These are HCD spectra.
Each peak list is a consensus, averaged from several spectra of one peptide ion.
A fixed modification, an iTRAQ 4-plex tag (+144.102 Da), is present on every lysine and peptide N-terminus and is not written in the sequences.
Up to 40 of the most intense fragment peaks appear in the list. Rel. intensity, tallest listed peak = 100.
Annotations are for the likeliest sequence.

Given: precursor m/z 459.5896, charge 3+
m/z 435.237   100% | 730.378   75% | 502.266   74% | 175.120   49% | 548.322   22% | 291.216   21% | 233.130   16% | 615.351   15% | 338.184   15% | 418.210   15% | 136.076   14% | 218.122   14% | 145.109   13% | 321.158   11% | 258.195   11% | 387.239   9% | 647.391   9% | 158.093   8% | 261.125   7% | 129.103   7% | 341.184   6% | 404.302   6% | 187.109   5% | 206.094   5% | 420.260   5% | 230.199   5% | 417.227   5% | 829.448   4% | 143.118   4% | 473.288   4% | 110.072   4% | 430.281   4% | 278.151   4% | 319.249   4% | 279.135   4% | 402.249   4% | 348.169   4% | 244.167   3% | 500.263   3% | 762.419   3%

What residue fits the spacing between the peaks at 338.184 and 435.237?
The residue mass of proline (P) is 97.053, which matches the gap of 97.053.

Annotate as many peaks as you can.
ion	m/z
y1 +R	175.12
y2 +Y	338.18
y3 +P	435.24
y3(2+)	218.12
y4 +L	548.32
y5 +V	647.39
y6 +D	762.42
b1 +L	258.20
b2 +E	387.24
b3 +D	502.27
b4 +I	615.35
b5 +D	730.38
b6 +V	829.45
y1-NH3	158.09
y2-NH3	321.16
y3-H2O	417.23
y3-NH3	418.21
a1	230.20
int. PY-CO	233.13
int. PY	261.13
immonium Y	136.08
tag ion	145.11

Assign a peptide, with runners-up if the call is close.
{"LEDIDVLPYR": "99%"}

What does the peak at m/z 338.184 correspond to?
m/z 338.184: y2, the last 2 residues (YR), charge 1+.

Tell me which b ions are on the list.
b1, b2, b3, b4, b5 and b6.

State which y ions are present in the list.
y1, y2, y3, y4, y5 and y6.